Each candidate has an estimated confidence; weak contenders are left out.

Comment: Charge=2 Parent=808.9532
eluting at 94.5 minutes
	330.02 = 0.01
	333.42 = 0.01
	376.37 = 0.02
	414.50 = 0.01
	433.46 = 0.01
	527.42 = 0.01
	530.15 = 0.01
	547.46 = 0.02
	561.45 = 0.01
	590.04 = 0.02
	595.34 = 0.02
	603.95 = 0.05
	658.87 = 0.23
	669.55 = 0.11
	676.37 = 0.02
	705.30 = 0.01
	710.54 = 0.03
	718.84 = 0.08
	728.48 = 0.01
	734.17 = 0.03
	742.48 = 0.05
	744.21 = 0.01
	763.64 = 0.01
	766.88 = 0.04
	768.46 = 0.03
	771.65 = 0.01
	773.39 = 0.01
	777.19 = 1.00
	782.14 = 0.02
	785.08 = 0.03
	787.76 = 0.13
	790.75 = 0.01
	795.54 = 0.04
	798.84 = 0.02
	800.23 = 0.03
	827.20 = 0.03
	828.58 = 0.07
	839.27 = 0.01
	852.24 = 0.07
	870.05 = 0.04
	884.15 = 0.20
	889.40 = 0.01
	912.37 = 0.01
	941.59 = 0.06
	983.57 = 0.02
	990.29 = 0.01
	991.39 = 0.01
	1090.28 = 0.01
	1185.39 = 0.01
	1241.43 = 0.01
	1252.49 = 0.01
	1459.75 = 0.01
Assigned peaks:
m/z 983.57: y(9)
m/z 658.87: y(12)++
m/z 710.54: y(6)-H2O
m/z 800.23: precursor-H2O++
Best match: [TMT6plex]-AGM[Oxidation]EAALLNVNLR (confidence 65%) / other (confidence 35%)
Neutral mass: 1615.892 Da

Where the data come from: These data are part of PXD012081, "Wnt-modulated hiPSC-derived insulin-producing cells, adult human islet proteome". Sample origin: Homo sapiens. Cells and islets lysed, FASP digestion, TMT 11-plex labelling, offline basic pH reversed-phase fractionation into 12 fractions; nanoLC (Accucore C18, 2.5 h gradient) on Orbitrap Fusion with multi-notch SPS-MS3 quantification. Conditions of this sample: run type: fraction series; material: hiPSC-derived pancreatic endocrine cells and adult pancreatic islets (mixed in TMT pool); extract: basic pH reversed-phase peptide fraction. The digesting enzyme was trypsin. Acquisition: CID on Orbitrap Fusion. Fragments were measured at unit resolution, so match them within 0.5 m/z.